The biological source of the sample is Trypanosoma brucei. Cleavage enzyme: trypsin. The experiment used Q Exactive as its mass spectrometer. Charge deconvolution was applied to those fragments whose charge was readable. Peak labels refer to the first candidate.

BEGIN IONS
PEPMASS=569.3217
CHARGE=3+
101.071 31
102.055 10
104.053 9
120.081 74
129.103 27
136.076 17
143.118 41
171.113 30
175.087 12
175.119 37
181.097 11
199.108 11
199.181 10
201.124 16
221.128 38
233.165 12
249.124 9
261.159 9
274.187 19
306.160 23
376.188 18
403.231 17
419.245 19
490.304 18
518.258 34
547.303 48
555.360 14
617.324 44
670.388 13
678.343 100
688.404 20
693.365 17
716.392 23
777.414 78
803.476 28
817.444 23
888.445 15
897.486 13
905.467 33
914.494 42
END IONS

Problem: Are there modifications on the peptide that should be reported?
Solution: No reportable modification.

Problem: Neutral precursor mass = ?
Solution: In daltons, 1704.943, from (m/z − 1.00728) × 3.

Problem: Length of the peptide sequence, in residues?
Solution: Residues: 14.

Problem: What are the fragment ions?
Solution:
101.071: immonium Q
104.053: immonium M
120.081: immonium F
171.113: internal PT-CO
175.119: y1
181.097: internal PT-H2O
199.108: internal PT
221.128: a2
249.124: b2
306.160: y2
419.245: y3
490.304: b4
547.303: y4
670.388: b6-H2O
678.343: y5
688.404: b6
777.414: y6
888.445: y7-NH3
905.467: y7

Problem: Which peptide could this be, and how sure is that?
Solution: TFKLPTLQVMQLMR
Confidence: very strong
Other contenders: -

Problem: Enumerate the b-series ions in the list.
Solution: b2, b4 and b6.